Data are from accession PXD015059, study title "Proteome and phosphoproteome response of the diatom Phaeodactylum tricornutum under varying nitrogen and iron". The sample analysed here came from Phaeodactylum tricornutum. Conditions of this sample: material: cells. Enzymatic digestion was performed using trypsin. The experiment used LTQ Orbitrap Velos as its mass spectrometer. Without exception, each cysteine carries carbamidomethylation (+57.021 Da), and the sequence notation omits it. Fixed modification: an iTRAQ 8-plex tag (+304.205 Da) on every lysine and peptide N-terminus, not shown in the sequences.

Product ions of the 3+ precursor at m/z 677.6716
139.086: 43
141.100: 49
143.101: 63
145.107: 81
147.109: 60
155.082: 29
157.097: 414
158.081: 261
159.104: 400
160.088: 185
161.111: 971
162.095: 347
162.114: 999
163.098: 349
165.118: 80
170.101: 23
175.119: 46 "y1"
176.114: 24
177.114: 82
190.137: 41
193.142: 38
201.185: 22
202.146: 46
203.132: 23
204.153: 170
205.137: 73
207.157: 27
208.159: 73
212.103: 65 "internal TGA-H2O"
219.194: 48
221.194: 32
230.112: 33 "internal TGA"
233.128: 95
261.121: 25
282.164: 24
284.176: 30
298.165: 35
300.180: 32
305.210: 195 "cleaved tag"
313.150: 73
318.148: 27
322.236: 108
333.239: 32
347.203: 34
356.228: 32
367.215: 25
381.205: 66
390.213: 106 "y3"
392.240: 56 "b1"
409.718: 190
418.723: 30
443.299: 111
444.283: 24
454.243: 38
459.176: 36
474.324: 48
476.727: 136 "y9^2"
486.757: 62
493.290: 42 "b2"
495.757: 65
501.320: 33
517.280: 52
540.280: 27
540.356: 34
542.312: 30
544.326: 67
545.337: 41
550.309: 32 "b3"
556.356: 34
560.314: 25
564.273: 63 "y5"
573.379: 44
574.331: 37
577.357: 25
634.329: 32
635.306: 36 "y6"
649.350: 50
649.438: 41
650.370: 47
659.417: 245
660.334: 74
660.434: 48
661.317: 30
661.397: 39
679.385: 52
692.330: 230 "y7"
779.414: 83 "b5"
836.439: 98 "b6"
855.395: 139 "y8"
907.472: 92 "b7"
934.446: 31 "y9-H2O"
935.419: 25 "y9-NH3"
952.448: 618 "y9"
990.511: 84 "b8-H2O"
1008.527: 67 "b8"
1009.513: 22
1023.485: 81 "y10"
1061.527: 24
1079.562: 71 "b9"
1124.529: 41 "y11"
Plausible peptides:
1. STGQTGATAPYGASSSQR - 0.99
Modifications: only the fixed ones
Calculated monoisotopic mass: 2029.9972 Da
Precursor error: -2.1 ppm
Matched intensity: 25%
Species: Phaeodactylum tricornutum
Precursor neutral mass: 2029.993 Da
Residues whose order the peaks leave open: Q4-T5, S16-Q17